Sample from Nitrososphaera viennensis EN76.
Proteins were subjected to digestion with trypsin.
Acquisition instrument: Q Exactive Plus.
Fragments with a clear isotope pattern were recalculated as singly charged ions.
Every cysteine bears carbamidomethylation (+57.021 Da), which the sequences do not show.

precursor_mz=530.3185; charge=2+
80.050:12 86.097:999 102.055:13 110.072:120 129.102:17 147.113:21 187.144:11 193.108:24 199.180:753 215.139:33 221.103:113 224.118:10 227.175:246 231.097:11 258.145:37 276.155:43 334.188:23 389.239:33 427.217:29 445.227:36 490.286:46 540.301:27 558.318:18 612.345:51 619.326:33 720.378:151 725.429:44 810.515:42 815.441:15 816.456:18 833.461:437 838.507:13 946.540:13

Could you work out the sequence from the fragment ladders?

The precursor at m/z 530.3185, charge 2+, has a neutral mass of 1058.622 Da.

Beginning at water plus a proton (19.018), read the y ions from the C-terminus:
y1 147.113: +128.095 = K
y2 276.155: +129.042 = E
y3 389.239: +113.084 = L/I
y4 490.286: +101.047 = T
y5 619.326: +129.040 = E
y6 720.378: +101.052 = T
y7 833.461: +113.083 = L/I
y8 946.540: +113.079 = L/I
From: last y ion; to: whole peptide (MH+); difference: 113.09 = L/I

Calculated mass 1058.622 Da; matched peptide LILTETLEK. The ladders do not distinguish L from I.

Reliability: high
Ions assigned: [(86.097, "L/I immonium"), (199.180, "a2"), (833.461, "y7"), (227.175, "b2"), (720.378, "y6"), (490.286, "y4"), (276.155, "y2"), (258.145, "y2-H2O"), (445.227, "int(LTET)"), (619.326, "y5"), (215.139, "int(LT)"), (389.239, "y3"), (147.113, "y1"), (129.102, "y1-H2O"), (815.441, "y7-H2O"), (102.055, "E immonium"), (946.540, "y8"), (231.097, "int(TE)"), (187.144, "int(LT-CO)")]